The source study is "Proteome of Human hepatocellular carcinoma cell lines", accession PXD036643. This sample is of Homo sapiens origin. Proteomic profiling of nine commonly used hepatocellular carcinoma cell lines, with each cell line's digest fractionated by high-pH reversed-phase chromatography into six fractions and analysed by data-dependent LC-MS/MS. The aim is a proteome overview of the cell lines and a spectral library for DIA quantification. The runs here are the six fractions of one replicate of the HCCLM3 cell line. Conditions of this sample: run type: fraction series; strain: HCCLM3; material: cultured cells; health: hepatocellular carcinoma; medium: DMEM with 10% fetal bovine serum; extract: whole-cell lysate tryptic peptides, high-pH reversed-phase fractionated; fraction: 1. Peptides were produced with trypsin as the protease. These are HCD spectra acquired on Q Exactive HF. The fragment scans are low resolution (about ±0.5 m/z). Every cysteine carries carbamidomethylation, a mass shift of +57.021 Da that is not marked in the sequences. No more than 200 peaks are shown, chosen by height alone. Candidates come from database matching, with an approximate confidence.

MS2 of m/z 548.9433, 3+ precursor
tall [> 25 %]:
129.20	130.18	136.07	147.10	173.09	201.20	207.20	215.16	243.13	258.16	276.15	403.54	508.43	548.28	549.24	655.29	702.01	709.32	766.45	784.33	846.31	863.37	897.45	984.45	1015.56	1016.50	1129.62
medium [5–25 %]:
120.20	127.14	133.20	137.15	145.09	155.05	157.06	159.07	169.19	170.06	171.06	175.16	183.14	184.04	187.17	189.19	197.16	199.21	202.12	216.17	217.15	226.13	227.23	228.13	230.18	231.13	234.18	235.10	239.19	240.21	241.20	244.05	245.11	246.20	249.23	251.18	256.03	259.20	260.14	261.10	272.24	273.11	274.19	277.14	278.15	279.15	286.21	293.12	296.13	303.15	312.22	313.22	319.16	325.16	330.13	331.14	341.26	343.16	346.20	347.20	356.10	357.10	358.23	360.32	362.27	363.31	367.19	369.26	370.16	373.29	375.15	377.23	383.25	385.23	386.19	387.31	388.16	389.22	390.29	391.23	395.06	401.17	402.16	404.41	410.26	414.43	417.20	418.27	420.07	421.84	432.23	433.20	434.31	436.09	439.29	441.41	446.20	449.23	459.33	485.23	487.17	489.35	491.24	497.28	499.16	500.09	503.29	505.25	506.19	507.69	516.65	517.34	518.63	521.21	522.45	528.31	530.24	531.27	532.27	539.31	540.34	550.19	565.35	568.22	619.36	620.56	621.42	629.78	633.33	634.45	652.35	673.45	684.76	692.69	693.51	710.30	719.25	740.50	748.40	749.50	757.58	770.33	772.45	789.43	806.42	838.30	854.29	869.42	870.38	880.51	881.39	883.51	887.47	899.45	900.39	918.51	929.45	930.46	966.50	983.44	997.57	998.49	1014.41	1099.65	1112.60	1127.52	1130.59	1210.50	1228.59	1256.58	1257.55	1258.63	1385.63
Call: IEGSENPERPFLEK
ID confidence: secure
PTMs: none
Monoisotopic mass: 1643.8155 Da
Intensity explained: 24%
From protein: Cyclin-T1 (CCNT1, O60563)
Order taken from the database: P10-F11
Peak labels:
ion	m/z
imm F	120.20
y1-H2O	129.20
y1	147.10
a2	215.16
b2	243.13
a3	272.24
y2	276.15
b4-H2O	369.26
y3	389.22
y8++	508.43
y9++	565.35
y10++	629.78
y5	633.33
y5 isotope	634.45
y11++	673.45
y12++	702.01
y13++	766.45
y6-NH3	772.45
y6	789.43
y7	918.51
y8	1015.56
y8 isotope	1016.50
y9	1129.62
y9 isotope	1130.59
b11	1256.58
b11 isotope	1257.55